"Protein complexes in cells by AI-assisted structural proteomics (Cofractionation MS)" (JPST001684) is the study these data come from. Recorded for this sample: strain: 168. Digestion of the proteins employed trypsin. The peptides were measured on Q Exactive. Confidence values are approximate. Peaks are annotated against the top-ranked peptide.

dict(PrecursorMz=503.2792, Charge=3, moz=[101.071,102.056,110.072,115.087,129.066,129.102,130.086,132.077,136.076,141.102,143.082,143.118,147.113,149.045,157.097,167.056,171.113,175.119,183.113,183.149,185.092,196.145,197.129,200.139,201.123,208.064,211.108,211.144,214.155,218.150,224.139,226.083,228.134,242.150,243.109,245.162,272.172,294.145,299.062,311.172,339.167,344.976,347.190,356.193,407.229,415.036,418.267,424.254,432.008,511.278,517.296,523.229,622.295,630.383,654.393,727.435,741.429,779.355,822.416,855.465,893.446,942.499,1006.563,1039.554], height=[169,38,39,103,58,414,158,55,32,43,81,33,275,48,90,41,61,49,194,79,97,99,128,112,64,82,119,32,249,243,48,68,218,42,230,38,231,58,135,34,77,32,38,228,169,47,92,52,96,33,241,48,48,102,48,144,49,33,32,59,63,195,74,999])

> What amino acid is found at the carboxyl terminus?
The residue is lysine (K).

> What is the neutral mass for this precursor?
Taking the proton mass 1.00728 off the m/z and then multiplying by 3 gives 1506.816 Da.

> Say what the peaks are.
101.071 (imm(Q)), 110.072 (imm(H)), 129.102 (y_1-H2O+), 130.086 (y_1-NH3+), 147.113 (y_1+), 157.097 (internal PS-CO), 183.149 (internal IP-CO), 185.092 (internal PS), 200.139 (a_2+), 201.123 (y_2-NH3+), 211.108 (b_2-NH3+), 211.144 (internal IP), 214.155 (internal QI-CO), 218.150 (y_2+), 228.134 (b_2+), 242.150 (internal QI), 243.109 (internal NQ), 339.167 (b_3-NH3+), 356.193 (b_3+), 418.267 (y_4+), 511.278 (y_10-H2O++), 523.229 (internal PSNSH), 622.295 (internal PSNSHV), 654.393 (y_6+), 741.429 (y_7+), 855.465 (y_8+), 942.499 (y_9+), 1039.554 (y_10+)

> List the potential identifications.
LNQIPSNSHVSLAK [firm, 99%]

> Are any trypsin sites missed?
There are none.

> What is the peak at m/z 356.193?
The ion b_3+ accounts for m/z 356.193: the first 3 residues (LNQ), charge 1+.

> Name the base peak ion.
You are looking at y_10+ at m/z 1039.554, which corresponds to the last 10 residues (PSNSHVSLAK), charge 1+.